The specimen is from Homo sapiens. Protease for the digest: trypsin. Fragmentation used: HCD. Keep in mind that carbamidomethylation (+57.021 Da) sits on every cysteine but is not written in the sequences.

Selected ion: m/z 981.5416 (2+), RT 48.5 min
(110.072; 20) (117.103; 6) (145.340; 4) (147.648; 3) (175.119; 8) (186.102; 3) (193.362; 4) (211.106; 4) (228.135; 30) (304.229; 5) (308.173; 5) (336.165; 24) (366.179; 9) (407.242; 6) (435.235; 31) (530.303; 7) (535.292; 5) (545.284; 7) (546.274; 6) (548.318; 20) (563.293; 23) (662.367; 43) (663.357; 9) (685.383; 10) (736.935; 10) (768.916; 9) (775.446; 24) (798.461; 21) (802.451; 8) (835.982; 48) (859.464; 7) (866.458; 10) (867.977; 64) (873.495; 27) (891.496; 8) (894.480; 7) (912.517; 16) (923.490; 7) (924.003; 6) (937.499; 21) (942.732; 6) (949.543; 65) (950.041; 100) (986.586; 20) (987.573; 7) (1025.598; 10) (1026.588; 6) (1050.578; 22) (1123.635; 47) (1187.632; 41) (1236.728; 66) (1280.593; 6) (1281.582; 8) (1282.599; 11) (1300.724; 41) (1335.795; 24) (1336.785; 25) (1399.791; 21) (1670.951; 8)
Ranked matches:
1) VQPTHVIHLAAM[+15.9949]VGGLFR, probability 99%
Formula: C89H144N26O22S
Calculated mass: 1961.0669 Da
Protein: GDP-L-fucose synthase (GFUS, Q13630)
Species: Homo sapiens
Neutral mass: 1961.069 Da
Labelled peaks: imm. H (110.07) | y1 (175.12) | b2-NH3 (211.11) | b2 (228.14) | PTH internal (336.17) | PTHV internal (435.24) | b5-H2O (545.28) | b5-NH3 (546.27) | PTHVI internal (548.32) | b5 (563.29) | b6 (662.37) | PTHVIH internal (685.38) | y14^2 (768.92) | b7 (775.45) | y16-CH4SO^2 (835.98) | y16-NH3^2 (859.46) | y8 (866.46) | y16^2 (867.98) | y9-CH4SO (873.50) | b17^2 (894.48) | b8 (912.52) | y17-NH3^2 (923.49) | y9 (937.50) | parent-CH4SO^2 (949.54) | parent-CH4SO^2+i (950.04) | y10-CH4SO (986.59) | b9 (1025.60) | y10 (1050.58) | y11-CH4SO (1123.64) | y11 (1187.63) | y12-CH4SO (1236.73) | y12 (1300.72) | y13-CH4SO (1335.80) | y13 (1399.79) | y16-CH4SO (1670.95)